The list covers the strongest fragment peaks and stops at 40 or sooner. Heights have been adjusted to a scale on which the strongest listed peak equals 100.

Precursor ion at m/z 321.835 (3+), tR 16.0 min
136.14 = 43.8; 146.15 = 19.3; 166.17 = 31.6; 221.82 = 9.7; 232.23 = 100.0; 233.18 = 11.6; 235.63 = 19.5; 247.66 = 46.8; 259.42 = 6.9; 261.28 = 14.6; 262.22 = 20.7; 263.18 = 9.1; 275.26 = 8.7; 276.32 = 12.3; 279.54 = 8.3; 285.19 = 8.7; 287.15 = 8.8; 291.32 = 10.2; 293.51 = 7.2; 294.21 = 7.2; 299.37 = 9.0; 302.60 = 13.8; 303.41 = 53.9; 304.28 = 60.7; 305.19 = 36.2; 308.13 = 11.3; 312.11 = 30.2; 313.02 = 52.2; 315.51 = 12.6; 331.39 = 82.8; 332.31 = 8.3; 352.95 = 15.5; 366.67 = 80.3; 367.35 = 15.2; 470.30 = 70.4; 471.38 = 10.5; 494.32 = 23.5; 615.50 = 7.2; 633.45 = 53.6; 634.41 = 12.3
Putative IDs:
#1 KDPEYVGR (prob. 95%)
Mods: none; Explained intensity: 58%; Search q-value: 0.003; Observed mass: 962.483 Da; Stretches of unproven order: K1-P3, G7-R8
Fragment assignments:
232.23 → y2
331.39 → y3
366.67 → b6 2+
470.30 → b4
633.45 → b5
247.66 → y4 2+
136.14 → imm(Y)
166.17 → y3 2+
312.11 → y5 2+
494.32 → y4
235.63 → b4 2+
634.41 → b5 13C
471.38 → b4 13C
615.50 → b5-H2O

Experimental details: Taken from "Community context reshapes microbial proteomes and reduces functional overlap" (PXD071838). Protein cleavage by trypsin. Dissociation method: CID. Fragments were measured at unit resolution, so match them within 0.5 m/z.